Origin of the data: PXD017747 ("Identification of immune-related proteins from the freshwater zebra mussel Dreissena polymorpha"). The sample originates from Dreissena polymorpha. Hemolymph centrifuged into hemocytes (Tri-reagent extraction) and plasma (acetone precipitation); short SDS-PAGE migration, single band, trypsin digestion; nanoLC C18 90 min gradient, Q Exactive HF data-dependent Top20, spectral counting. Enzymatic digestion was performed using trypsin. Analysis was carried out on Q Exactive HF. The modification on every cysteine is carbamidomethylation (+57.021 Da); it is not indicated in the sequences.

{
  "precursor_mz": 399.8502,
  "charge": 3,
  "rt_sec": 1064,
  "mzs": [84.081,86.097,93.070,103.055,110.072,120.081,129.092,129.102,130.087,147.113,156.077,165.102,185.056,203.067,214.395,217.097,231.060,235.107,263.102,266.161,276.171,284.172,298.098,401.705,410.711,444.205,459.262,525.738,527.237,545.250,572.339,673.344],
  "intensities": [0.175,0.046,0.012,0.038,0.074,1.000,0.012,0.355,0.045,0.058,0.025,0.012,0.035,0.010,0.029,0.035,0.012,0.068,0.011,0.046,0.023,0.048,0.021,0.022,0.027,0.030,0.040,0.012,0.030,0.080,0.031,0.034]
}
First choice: FDDFKTCHK (prob. 0.99)
Modified residues: only the fixed ones
Formula: C53H76N14O16S
Theoretical neutral mass: 1196.5284 Da
Explained intensity: 87%
Cleavages seen: 8 of 8
Observed mass: 1196.529 Da
What each peak is:
84.081 → imm. K-NH3
110.072 → imm. H
120.081 → imm. F
129.102 → y1-H2O
130.087 → y1-NH3
147.113 → y1
203.067 → DD-CO internal
231.060 → DD internal
235.107 → a2
263.102 → b2
266.161 → y2-H2O
276.171 → FK internal
284.172 → y2
298.098 → CH internal
401.705 → y6-H2O²⁺
410.711 → y6²⁺
444.205 → y3
525.738 → y8²⁺
527.237 → y4-H2O
545.250 → y4
673.344 → y5